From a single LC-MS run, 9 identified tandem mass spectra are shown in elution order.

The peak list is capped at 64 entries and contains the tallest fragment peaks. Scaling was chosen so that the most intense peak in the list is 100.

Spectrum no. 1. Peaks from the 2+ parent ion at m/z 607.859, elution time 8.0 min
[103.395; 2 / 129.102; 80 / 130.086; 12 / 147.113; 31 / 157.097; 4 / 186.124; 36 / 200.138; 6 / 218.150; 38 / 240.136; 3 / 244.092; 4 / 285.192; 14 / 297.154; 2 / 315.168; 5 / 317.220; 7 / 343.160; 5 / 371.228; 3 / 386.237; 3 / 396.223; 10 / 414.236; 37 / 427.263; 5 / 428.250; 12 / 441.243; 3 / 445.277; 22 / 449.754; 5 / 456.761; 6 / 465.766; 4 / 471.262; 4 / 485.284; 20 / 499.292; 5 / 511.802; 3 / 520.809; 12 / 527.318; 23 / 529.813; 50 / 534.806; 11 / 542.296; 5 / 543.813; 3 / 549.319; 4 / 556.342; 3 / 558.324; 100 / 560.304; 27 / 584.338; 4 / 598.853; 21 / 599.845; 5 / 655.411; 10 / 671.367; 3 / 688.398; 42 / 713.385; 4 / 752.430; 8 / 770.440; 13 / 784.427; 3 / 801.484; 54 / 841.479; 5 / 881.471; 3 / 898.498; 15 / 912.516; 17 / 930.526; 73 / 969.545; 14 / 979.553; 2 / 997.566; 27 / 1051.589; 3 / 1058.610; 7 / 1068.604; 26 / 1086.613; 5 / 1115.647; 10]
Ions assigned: {"a2+": 129.10, "y1-NH3+": 130.09, "y1+": 147.11, "b2+": 157.10, "int GK": 186.12, "y2-H2O+": 200.14, "y2+": 218.15, "int DQ": 244.09, "b3+": 285.19, "int GKE-H2O": 297.15, "int GKE": 315.17, "y3+": 317.22, "int DQV": 343.16, "int KEL": 371.23, "a4+": 386.24, "b4-H2O+": 396.22, "b4+": 414.24, "y4-H2O+": 427.26, "y4-NH3+": 428.25, "b8-NH3++": 441.24, "y4+": 445.28, "b8++": 449.75, "y8-H2O++": 456.76, "y8++": 465.77, "b9++": 499.29, "y9-H2O++": 520.81, "b5+": 527.32, "y9++": 529.81, "b10++": 534.81, "y5-H2O+": 542.30, "y10-H2O++": 549.32, "y10++": 558.32, "y5+": 560.30, "parent-H2O++": 598.85, "b6+": 655.41, "y6-NH3+": 671.37, "y6+": 688.40, "b7-H2O+": 752.43, "b7+": 770.44, "y7+": 801.48, "b8-NH3+": 881.47, "b8+": 898.50, "y8-H2O+": 912.52, "y8+": 930.53, "b9-H2O+": 979.55, "b9+": 997.57, "b10+": 1068.60, "y10+": 1115.65}
Sequence: VGKELKDQVAK, 0.99
Monoisotopic mass: 1213.7030 Da
Protein match: Histone family protein DNA-binding protein (Amuc_0281, B2UMR7)
Protein's organism: Akkermansia muciniphila
Precursor neutral mass: 1213.703 Da
Order taken from the database: none

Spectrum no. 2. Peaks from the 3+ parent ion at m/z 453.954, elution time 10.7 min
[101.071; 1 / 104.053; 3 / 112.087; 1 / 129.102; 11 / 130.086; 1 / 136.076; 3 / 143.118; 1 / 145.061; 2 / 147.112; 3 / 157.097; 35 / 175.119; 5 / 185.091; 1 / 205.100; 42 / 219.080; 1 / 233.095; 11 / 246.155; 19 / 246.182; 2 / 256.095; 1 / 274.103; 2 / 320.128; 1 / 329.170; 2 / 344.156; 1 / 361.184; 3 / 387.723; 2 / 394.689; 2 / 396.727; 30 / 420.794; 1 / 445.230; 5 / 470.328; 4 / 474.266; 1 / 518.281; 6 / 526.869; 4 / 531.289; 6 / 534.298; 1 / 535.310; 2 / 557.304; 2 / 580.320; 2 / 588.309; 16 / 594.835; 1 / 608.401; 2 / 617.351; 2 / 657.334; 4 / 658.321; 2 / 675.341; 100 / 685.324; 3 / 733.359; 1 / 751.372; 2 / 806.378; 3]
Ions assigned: {"Imm-R-NH3": 112.09, "y1-H2O+": 129.10, "y1-NH3+": 130.09, "Imm-Y": 136.08, "b2+": 145.06, "y1+": 147.11, "y7++": 420.79, "y8++": 470.33, "y9++": 526.87, "y10++": 608.40}
Sequence: GSYLVIRPAKKK, 0.90
Monoisotopic mass: 1358.8398 Da
Protein match: Large ribosomal subunit protein uL3 (rplC, B2UMU0)
Protein's organism: Akkermansia muciniphila
Precursor neutral mass: 1358.840 Da
Order taken from the database: G1-S2, I6-K11
Further peaks fit a co-eluting peptide: TMSGGIDAR, charge 2, m/z 454.22; its peaks: y1+ 175.12, b2+ 233.10, y2+ 246.16, b3+ 320.13, y3+ 361.18, y4+ 474.27, y5+ 531.29, y6+ 588.31, y7+ 675.34, y8+ 806.38

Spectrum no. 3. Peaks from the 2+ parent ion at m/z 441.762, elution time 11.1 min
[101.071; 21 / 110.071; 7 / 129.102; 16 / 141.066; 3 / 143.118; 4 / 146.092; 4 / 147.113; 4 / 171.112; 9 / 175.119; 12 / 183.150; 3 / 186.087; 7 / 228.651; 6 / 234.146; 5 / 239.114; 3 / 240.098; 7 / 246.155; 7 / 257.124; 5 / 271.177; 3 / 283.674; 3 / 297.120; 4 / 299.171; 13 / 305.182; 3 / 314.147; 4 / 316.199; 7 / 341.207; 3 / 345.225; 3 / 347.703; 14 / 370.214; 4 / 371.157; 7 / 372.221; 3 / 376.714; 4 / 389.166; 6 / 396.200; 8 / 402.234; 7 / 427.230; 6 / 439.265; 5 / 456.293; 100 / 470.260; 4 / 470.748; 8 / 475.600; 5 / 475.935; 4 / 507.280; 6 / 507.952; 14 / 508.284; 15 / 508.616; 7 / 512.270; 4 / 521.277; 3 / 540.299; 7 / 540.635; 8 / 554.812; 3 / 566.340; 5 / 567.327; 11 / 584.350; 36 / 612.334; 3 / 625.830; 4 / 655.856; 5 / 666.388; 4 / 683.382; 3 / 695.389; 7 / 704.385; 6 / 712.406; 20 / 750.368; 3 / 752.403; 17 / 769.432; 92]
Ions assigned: {"Imm-Q": 101.07, "a2+": 143.12, "b2+": 171.11, "y1+": 175.12, "int GQ": 186.09, "y4++": 228.65, "y2+": 246.16, "int QQ": 257.12, "a3+": 271.18, "b3+": 299.17, "int GQQ": 314.15, "b4+": 427.23, "y4-NH3+": 439.27, "y4+": 456.29, "y5-NH3+": 567.33, "y5+": 584.35, "y6-NH3+": 695.39, "y6+": 712.41, "y7-NH3+": 752.40, "y7+": 769.43}
Sequence: IGQQPLAR, 0.99
Monoisotopic mass: 881.5083 Da
Protein match: RNA helicase (Amuc_0808, B2UQA6)
Protein's organism: Akkermansia muciniphila
Precursor neutral mass: 881.509 Da
Order taken from the database: P5-L6

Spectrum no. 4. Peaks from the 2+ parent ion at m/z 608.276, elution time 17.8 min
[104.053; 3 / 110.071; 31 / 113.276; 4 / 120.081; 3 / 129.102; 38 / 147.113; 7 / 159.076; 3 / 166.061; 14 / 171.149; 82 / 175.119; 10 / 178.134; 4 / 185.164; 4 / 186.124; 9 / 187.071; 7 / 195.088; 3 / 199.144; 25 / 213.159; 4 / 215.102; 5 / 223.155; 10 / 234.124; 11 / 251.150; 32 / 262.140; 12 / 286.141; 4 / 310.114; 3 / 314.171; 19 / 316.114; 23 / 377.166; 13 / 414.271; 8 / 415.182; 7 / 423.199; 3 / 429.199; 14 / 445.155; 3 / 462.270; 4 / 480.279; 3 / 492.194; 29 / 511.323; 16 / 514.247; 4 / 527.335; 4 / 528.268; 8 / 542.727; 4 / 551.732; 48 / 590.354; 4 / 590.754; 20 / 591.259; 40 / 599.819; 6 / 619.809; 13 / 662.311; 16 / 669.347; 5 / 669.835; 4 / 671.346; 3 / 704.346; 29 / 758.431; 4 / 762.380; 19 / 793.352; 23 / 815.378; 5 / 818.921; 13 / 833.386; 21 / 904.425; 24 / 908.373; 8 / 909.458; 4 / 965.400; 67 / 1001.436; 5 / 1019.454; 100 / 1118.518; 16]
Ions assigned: {"Imm-M": 104.05, "Imm-H": 110.07, "y1+": 175.12, "a2+": 223.16, "b2+": 251.15, "int HGD": 310.11, "b4+": 423.20, "y9-H2O++": 542.73, "y9++": 551.73, "y5+": 662.31, "y6+": 793.35, "y7+": 908.37, "y8+": 965.40}
Sequence: LHGDMPQMMR, 0.99
Monoisotopic mass: 1214.5359 Da
Protein match: RNA helicase (Amuc_0452, B2UNH8)
Protein's organism: Akkermansia muciniphila
Precursor neutral mass: 1214.537 Da
Order taken from the database: P6-M9

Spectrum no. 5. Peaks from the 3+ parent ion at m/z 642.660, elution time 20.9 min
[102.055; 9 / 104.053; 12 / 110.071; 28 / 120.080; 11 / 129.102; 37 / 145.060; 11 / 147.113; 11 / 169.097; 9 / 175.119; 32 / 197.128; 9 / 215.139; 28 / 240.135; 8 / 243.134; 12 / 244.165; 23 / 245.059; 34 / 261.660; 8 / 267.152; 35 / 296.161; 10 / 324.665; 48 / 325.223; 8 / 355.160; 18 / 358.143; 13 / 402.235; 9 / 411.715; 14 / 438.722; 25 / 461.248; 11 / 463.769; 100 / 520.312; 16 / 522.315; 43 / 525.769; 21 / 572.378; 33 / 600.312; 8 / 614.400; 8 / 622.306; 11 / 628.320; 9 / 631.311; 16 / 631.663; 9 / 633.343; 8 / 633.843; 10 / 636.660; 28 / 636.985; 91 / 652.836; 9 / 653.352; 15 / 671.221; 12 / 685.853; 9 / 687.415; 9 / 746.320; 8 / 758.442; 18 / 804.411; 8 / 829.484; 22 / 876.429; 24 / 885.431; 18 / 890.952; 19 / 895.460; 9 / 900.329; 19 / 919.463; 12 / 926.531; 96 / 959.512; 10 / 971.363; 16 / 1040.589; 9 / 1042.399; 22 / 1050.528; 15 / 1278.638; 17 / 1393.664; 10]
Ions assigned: {"Imm-E": 102.06, "Imm-H": 110.07, "y1+": 175.12, "y4++": 267.15, "y5++": 324.67, "b8++": 411.72, "y7++": 438.72, "b9++": 461.25, "b10++": 525.77, "b6+": 622.31, "b12-NH3++": 631.31, "parent-H2O+++": 636.66, "parent-NH3+++": 636.99, "y11++": 652.84, "y6-NH3+": 746.32, "b8-H2O+": 804.41, "y7+": 876.43, "b10+": 1050.53, "b12+": 1278.64, "b13+": 1393.66}
Sequence: HGVRGDVTVELDDCVRR, 0.90
Monoisotopic mass: 1924.9537 Da
Protein match: Sulfatase (Amuc_0121, B2ULS2)
Protein's organism: Akkermansia muciniphila
Precursor neutral mass: 1924.958 Da
Order taken from the database: H1-D6, V7-T8, L11-D12, C14-R16

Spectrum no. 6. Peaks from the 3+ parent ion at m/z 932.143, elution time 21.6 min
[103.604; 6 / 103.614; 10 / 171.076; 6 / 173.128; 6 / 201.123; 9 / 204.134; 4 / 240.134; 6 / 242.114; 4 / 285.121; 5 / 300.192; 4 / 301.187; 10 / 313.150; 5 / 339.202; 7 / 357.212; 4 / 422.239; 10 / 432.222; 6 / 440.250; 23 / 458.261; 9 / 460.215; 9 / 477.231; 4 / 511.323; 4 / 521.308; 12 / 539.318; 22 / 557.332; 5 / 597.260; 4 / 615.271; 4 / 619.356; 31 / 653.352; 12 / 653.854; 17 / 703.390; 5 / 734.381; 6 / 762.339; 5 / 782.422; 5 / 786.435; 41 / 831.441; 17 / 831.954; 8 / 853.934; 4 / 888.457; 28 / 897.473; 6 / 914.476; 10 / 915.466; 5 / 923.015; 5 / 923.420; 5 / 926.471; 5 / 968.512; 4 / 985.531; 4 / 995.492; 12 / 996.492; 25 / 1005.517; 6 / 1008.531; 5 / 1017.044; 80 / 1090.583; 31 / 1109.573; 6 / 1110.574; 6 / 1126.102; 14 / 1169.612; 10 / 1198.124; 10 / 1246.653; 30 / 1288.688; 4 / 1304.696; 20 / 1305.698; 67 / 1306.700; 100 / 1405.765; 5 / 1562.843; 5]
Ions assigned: {"b2-H2O+": 171.08, "y2-NH3+": 201.12, "int PAA": 240.13, "int PGS": 242.11, "b3-H2O+": 285.12, "int TNP": 313.15, "b7-H2O+": 597.26, "b7+": 615.27, "b8+": 762.34, "y8+": 786.44, "y19-H2O++": 888.46, "y19++": 897.47, "parent-NH3+++": 926.47, "y21++": 968.51, "y10+": 985.53, "b22-NH3++": 996.49, "y22-NH3++": 1008.53, "y22++": 1017.04, "y23++": 1090.58, "y24++": 1126.10, "y25++": 1169.61, "y26++": 1198.12, "y27++": 1246.65}
Sequence: STNPGSAFPAAARPAPASSAAQPPLSSSAK, 0.90
Monoisotopic mass: 2793.4046 Da
Protein match: DNA mismatch repair protein MutL (mutL, B2ULE2)
Protein's organism: Akkermansia muciniphila
Precursor neutral mass: 2793.407 Da
Order taken from the database: S1-N3, A12-A20, A21-Q22, P23-K30

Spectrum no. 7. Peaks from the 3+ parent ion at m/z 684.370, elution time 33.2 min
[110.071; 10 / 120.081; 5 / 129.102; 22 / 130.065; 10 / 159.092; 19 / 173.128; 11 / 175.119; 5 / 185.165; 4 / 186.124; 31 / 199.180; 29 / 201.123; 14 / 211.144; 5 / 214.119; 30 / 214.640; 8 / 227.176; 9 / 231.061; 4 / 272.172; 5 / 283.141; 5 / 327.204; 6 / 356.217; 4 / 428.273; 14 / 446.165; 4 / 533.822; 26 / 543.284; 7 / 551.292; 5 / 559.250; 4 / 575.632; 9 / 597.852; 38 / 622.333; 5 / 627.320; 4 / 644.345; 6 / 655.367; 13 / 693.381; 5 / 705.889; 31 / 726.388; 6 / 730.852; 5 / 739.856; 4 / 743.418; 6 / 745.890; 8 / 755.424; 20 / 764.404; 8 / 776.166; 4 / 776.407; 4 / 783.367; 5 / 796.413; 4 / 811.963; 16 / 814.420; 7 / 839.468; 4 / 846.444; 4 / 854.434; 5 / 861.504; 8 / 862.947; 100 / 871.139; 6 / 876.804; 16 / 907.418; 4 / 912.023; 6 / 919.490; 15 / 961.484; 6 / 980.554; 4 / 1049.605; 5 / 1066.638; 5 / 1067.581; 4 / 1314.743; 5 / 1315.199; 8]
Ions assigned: {"Imm-H": 110.07, "Imm-F": 120.08, "y1+": 175.12, "a2+": 186.12, "b2+": 214.12, "b3+": 327.20, "y5+": 551.29, "y17+++": 575.63, "y6+": 622.33, "b12++": 644.35, "y15++": 745.89, "y8+": 764.40, "y16++": 814.42, "y17-NH3++": 854.43, "y17++": 862.95, "y18++": 919.49}
Sequence: NVIPHAVRDVADAAAAFSAR, 0.90
Monoisotopic mass: 2050.0708 Da
Protein match: Miro domain protein (Amuc_1762, B2UMM4)
Protein's organism: Akkermansia muciniphila
Precursor neutral mass: 2050.088 Da
Order taken from the database: N1-V2, A6-D12, A16-A19

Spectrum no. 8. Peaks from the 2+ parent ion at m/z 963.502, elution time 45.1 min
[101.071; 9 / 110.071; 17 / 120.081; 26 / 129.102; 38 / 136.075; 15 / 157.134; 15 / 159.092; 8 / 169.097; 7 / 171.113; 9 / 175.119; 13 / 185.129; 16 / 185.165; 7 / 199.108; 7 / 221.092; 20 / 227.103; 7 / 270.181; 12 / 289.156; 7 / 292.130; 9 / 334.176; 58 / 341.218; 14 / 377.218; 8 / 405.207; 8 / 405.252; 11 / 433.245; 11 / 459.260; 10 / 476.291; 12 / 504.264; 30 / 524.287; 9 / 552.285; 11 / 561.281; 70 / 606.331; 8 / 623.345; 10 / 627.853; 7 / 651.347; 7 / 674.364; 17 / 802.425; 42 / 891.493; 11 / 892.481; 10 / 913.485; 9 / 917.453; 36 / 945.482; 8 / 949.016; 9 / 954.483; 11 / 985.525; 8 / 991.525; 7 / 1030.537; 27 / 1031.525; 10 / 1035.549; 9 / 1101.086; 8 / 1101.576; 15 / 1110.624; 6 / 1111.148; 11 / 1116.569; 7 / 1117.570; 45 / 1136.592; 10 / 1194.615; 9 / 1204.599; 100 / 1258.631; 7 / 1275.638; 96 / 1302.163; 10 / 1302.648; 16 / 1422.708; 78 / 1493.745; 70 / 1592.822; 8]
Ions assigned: {"Imm-Q": 101.07, "Imm-F": 120.08, "Imm-Y": 136.08, "int GL": 171.11, "y1+": 175.12, "b2+": 221.09, "int GLV": 270.18, "b3+": 334.18, "int GLVA": 341.22, "a4+": 405.25, "b4+": 433.25, "y4+": 504.26, "y5+": 561.28, "b6+": 651.35, "y6+": 674.36, "y7+": 802.43, "y8+": 917.45, "parent-H2O++": 954.48, "b10-H2O+": 991.53, "y9+": 1030.54, "y10+": 1117.57, "y11+": 1204.60, "y12+": 1275.64, "y14+": 1493.75, "y15+": 1592.82}
Sequence: YGLVAFASSLDQIGPMTR, 0.90
Monoisotopic mass: 1924.9717 Da
Protein match: Glutamyl-tRNA(Gln) amidotransferase subunit A (gatA, B2UMP4)
Protein's organism: Akkermansia muciniphila
Precursor neutral mass: 1924.989 Da
Order taken from the database: Y1-G2, A5-F6, P15-T17

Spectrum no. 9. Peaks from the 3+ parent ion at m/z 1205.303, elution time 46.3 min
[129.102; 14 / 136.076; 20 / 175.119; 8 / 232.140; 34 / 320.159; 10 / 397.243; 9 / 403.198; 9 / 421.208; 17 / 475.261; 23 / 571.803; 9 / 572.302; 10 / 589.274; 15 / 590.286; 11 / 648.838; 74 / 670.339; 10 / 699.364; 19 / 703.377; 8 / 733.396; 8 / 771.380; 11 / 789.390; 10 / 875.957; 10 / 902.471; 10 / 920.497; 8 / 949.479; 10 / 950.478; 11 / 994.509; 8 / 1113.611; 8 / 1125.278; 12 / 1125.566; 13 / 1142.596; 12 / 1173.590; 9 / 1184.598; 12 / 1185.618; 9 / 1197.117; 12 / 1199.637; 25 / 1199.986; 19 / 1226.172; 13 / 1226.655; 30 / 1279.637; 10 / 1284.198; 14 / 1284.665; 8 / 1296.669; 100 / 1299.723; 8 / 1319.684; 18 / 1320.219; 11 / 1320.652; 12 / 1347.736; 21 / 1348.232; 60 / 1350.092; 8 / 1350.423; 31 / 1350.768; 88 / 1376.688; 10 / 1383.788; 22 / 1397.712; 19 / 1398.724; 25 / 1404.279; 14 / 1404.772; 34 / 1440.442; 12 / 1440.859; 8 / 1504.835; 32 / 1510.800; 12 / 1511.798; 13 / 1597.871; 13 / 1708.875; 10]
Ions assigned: {"a2+": 129.10, "Imm-Y": 136.08, "y1+": 175.12, "y2+": 232.14, "b3+": 320.16, "int PSLV": 397.24, "b4-H2O+": 403.20, "b4+": 421.21, "y4+": 475.26, "y10++": 571.80, "y10++ isotope": 572.30, "b5-H2O+": 589.27, "y5+": 590.29, "y12++": 648.84, "y13++": 699.36, "y6+": 703.38, "b7-H2O+": 789.39, "b8-H2O+": 902.47, "b8+": 920.50, "b19-NH3++": 994.51, "y10-NH3+": 1125.57, "y10+": 1142.60, "y11+": 1199.64, "y23++": 1226.17, "y12-NH3+": 1279.64, "y12+": 1296.67, "b13+": 1376.69, "y13+": 1397.71, "y13+ isotope": 1398.72, "y14+": 1510.80, "y14+ isotope": 1511.80}
Sequence: GVYTWSLLGADGRPYAPSLVLTPGPGWVLDKDGR, 0.90
Monoisotopic mass: 3612.8729 Da
Protein match: Uncharacterized protein (Amuc_1969, B2UNR6)
Protein's organism: Akkermansia muciniphila
Precursor neutral mass: 3612.887 Da
Order taken from the database: G1-Y3, W5-L8, G9-D11, G12-R13, P14-V20, P25-V28, K31-D32

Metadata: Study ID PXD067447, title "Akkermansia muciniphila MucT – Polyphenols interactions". Organism of origin: Akkermansia muciniphila ATCC BAA-835. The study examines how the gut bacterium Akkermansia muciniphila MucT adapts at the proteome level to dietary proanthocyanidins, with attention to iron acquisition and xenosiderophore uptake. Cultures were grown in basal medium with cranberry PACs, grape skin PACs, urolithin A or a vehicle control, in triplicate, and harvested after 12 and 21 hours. The sample: strain: MucT (ATCC BAA-835); material: cells; medium: basal medium; treatment: vehicle control; time: 21 h. The protein sample was treated with trypsin for digestion. The measurements used Orbitrap Exploris 480 as the mass spectrometer and HCD for fragmentation.